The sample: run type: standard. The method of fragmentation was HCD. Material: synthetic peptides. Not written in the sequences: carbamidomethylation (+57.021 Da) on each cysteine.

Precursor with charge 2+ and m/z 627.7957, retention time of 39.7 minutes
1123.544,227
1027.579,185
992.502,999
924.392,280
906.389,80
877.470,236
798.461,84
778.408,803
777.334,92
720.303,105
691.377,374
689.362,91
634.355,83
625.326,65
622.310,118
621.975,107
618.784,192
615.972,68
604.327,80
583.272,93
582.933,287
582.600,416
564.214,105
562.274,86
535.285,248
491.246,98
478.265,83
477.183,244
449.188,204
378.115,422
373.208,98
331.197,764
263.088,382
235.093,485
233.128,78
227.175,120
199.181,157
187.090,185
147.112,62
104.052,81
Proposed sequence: MMDVSGVGFPSK - very high
Mods: none
Formula: C54H87N13O17S2
Precursor error: -1.3 ppm
Matched intensity: 73%
Cleavages seen: 10 of 11
Measured neutral mass: 1253.577 Da
Order taken from the database: P10-S11
Explained peaks:
- y1, 147.112
- y3, 331.197
- y4, 478.265
- y5, 535.285
- y6, 634.355
- y7, 691.377
- y8, 778.408
- y9, 877.470
- y10, 992.502
- y11, 1123.544
- y11^2, 562.274
- b2, 263.088
- b3, 378.115
- b4, 477.183
- b5, 564.214
- b7, 720.303
- b9, 924.392
- b9-H2O, 906.389
- a2, 235.093
- a4, 449.188
- p-H2O^2, 618.784
- immonium M, 104.052